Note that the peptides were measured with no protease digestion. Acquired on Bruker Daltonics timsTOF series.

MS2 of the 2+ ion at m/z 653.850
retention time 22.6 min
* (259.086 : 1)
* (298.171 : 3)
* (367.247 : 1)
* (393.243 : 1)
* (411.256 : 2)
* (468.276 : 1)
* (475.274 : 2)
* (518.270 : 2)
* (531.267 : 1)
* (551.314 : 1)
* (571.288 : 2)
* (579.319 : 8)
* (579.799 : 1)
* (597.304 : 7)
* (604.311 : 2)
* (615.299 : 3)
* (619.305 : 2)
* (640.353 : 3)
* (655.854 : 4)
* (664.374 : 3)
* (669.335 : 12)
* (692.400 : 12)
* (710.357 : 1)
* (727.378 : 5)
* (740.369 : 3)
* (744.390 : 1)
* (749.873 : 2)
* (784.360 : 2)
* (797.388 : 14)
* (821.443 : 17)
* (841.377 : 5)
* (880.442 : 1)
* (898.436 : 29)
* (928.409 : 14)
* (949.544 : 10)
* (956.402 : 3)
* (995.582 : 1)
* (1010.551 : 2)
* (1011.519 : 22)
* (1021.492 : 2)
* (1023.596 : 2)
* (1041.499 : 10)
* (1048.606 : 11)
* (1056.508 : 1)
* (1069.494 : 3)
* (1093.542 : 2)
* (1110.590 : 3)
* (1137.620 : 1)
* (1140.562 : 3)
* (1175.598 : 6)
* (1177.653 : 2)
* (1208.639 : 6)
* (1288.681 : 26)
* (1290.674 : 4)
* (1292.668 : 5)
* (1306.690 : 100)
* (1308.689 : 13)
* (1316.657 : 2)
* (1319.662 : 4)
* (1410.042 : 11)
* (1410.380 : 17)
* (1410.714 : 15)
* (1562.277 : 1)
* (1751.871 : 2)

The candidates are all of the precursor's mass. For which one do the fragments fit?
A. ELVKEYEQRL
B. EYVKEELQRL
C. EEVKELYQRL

Candidate C.

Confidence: 99%
Marked peaks:
y4: 579.319
y5: 692.400
y6: 821.443
y7: 949.544
y7^2: 475.274
y8: 1048.606
y9: 1177.653
b2: 259.086
b5: 615.299
b9: 1175.598
b6-H2O: 710.357
b9-NH3^2: 579.799
parent: 1306.690